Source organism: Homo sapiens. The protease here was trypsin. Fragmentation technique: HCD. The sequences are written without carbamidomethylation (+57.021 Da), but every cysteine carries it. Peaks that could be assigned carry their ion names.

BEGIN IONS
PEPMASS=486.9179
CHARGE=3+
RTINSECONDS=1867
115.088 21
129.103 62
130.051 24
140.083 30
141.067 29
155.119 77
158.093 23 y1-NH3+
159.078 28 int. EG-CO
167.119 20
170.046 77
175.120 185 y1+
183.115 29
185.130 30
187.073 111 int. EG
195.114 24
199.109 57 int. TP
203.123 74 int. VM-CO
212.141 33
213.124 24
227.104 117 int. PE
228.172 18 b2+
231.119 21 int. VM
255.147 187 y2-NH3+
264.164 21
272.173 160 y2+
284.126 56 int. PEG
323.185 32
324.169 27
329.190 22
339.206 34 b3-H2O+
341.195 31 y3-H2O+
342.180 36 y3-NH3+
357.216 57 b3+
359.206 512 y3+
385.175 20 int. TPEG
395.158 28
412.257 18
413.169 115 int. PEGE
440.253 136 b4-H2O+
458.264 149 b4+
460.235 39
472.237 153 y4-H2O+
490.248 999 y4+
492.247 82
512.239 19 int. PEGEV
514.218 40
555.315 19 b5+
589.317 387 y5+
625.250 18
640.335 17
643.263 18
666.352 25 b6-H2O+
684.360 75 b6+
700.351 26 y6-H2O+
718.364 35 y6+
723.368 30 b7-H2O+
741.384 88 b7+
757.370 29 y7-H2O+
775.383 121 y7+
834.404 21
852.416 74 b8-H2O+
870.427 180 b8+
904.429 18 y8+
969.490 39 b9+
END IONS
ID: KVETPEGEVMSPR
P(correct): 99%
Molecular formula: C61H103N17O22S | Bond coverage: 11 of 12 | Protein: Coiled-coil domain-containing protein 180 (CCDC180, Q9P1Z9) | Taxon: Homo sapiens | Measured neutral mass: 1457.732 Da